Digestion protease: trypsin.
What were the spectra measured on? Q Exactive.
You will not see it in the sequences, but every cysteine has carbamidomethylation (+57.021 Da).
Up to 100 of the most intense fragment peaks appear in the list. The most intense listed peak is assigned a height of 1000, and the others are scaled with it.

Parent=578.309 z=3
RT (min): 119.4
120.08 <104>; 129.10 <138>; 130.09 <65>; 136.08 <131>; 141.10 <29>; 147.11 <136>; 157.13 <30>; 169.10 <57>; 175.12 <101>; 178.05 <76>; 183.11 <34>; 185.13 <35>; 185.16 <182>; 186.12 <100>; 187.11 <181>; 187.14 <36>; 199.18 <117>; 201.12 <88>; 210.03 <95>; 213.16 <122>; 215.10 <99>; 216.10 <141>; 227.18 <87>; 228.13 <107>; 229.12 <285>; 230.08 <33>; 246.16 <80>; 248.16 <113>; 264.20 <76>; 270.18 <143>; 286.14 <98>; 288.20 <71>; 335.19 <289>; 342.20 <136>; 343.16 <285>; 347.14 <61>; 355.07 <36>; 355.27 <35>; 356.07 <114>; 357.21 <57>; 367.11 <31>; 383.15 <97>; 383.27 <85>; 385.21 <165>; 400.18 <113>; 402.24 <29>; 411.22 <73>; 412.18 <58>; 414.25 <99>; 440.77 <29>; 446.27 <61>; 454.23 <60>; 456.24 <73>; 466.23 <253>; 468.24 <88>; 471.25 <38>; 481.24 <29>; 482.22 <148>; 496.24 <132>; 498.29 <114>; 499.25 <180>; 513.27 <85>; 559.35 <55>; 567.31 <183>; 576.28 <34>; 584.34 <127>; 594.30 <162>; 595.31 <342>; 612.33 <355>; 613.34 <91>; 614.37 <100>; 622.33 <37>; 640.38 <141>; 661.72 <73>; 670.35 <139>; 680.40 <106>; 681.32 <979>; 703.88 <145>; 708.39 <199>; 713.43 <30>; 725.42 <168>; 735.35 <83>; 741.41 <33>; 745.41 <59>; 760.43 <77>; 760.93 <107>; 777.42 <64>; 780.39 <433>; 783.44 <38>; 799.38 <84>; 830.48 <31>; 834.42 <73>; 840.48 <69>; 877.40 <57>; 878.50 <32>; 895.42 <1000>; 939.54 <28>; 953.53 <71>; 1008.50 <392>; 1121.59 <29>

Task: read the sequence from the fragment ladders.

With a charge of 3+, the precursor at m/z 578.309 amounts to 1731.905 Da as a neutral molecule.

y series read C-terminus first; origin at water plus a proton (19.018):
y1 147.11: +128.09 = K
y2 248.16: +101.05 = T
y3 335.19: +87.03 = S
y4 466.23: +131.04 = M
y5 594.30: +128.07 = Q
y6 681.32: +87.02 = S
y7 780.39: +99.07 = V
y8 895.42: +115.03 = D
y9 1008.50: +113.08 = L/I
y10 1121.59: +113.09 = L/I
MH+ - last y ion: 611.32 = a gap of unknown composition

b series, N-terminal end first, starting from the mass of a proton (1.007):
b2 228.13: +227.12 = a mass that would fit A + R, or L/I + N, or Q + V
b3 343.16: +115.03 = D
b4 456.24: +113.08 = L/I
b5 513.27: +57.03 = G
b6 612.33: +99.06 = V
b7 725.42: +113.09 = L/I
b9 953.53: +228.11 = a mass that would fit D + L/I, or E + V, or M + P

So far the sequence reads [gap 227.12]DLGVLLDVSQMSTK, with masses in place of the unread parts. L stands for leucine or isoleucine, which have the same mass.

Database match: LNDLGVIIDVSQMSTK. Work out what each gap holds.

227.12: LN, 227.127 by calculation
The whole peptide comes to 1731.908 Da, against 1731.905 measured.

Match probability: 0.99
Annotation: y1 +K at 147.11 | y2 +T at 248.16 | y3 +S at 335.19 | y4 +M at 466.23 | y5 +Q at 594.30 | y6 +S at 681.32 | y7 +V at 780.39 | y8 +D at 895.42 | y9 +I at 1008.50 | y10 +I at 1121.59 | b2 +LN at 228.13 | b3 +D at 343.16 | b4 +L at 456.24 | b5 +G at 513.27 | b6 +V at 612.33 | b7 +I at 725.42 | b9 +ID at 953.53 | y1-H2O at 129.10 | y1-NH3 at 130.09 | y5-H2O at 576.28 | y8-H2O at 877.40 | b5-NH3 at 496.24 | b6-NH3 at 595.31 | b7-NH3 at 708.39 | a6 at 584.34 | int. VS-H2O at 169.10 | int. VI-CO at 185.16 | int. VS at 187.11 | int. II-CO at 199.18 | int. DL-CO at 201.12 | int. VI at 213.16 | int. DV at 215.10 | int. SQ at 216.10 | int. II at 227.18 | int. DL at 229.12 | int. ND at 230.08 | int. LGV at 270.18 | int. DLG at 286.14 | int. IID at 342.20 | int. SQM at 347.14 | int. LGVI at 383.27 | int. DLGV at 385.21 | int. NDLG at 400.18
Probably co-isolated: LREAGLPFTDALLASR, charge 3, m/z 577.33; its peaks: y1 at 175.12 | y4 at 446.27 | y5 at 559.35 | b6 at 640.38 | y7 at 745.41